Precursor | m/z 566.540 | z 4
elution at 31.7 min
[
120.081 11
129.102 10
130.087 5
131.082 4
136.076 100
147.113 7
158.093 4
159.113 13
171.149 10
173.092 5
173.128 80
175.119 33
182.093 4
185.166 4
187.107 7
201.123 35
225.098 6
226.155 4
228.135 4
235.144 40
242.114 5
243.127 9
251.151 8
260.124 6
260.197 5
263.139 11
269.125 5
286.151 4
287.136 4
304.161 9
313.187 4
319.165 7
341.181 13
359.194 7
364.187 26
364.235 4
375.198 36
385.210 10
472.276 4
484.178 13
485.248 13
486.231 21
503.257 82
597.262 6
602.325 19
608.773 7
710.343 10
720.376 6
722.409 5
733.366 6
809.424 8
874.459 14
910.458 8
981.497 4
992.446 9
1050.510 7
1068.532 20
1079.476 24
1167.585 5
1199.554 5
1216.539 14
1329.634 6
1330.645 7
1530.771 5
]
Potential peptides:
#1 SLYVSATVILHSGSDMVQAER (0.99)
Molecular formula: C97H159N27O33S
Theoretical neutral mass: 2262.1314 Da
Protein match: Complement C3 (C3, P01024)
Location: 323-343
Species: Homo sapiens
Order taken from the database: S1-L2, V4-L10, G13-D15
Labelled peaks: 136.076: Imm-Y, 158.093: y(1)-NH3, 159.113: internal VS-CO, 173.092: internal AT, 173.128: a(2), 175.119: y(1), 187.107: internal VS, 201.123: b(2), 225.098: internal HS, 228.135: internal VQ, 235.144: internal YV-CO, 242.114: internal SAT-H2O, 243.127: y(4)-H2O++, 251.151: internal LH, 260.124: internal SAT, 263.139: internal YV, 286.151: y(2)-H2O, 287.136: y(2)-NH3, 304.161: y(2), 359.194: internal VSAT, 364.187: b(3), 364.235: internal ILH, 375.198: y(3), 485.248: y(4)-H2O, 486.231: y(4)-NH3, 503.257: y(4), 602.325: y(5), 608.773: y(11)++, 733.366: y(6), 992.446: y(9), 1079.476: y(10), 1216.539: y(11), 1530.771: b(15)

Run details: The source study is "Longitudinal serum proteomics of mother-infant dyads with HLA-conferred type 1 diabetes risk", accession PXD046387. The sample was prepared from Homo sapiens. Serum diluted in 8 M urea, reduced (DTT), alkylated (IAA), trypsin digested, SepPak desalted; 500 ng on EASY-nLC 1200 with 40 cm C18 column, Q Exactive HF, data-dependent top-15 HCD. Recorded for this sample: material: serum; clinical group: HLA-conferred type 1 diabetes risk. Proteins were subjected to digestion with trypsin. Fragmentation by HCD; spectra measured on Q Exactive HF.